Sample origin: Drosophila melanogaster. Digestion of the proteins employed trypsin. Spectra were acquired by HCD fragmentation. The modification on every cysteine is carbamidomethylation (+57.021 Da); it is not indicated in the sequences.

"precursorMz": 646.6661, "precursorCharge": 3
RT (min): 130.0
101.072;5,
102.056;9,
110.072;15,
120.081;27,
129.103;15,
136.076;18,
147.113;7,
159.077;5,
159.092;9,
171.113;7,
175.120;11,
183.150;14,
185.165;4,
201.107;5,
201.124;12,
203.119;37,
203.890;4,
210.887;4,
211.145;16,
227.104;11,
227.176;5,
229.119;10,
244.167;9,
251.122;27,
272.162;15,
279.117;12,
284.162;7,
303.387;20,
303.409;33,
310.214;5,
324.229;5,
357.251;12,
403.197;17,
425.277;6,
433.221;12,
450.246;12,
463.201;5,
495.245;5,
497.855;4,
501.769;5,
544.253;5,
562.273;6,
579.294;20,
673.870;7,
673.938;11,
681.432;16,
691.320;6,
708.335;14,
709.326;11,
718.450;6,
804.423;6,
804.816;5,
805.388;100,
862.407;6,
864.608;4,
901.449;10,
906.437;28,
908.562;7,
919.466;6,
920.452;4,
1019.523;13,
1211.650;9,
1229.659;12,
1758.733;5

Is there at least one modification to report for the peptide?
No, none to report.

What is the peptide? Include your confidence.
FMTTVEPLLTPEEFQR (0.99)

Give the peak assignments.
y6+: 805.388
y7+: 906.437
imm. F: 120.081
a2+: 251.122
y4+: 579.294
y6++: 403.197
PL internal: 211.145
y5+: 708.335
PL-CO internal: 183.150
y8+: 1019.523
b2+: 279.117
TV internal: 201.124
y10+: 1229.659
y3+: 450.246
y3-NH3+: 433.221
b6+: 709.326
EP internal: 227.104
y1+: 175.120
VE internal: 229.119
b8-H2O+: 901.449
imm. E: 102.056
y10-H2O+: 1211.650
b5-H2O+: 562.273
PLLT internal: 425.277
b8+: 919.466
b6-H2O+: 691.320
b4-H2O+: 463.201
LL internal: 227.176
PLL internal: 324.229
imm. Q: 101.072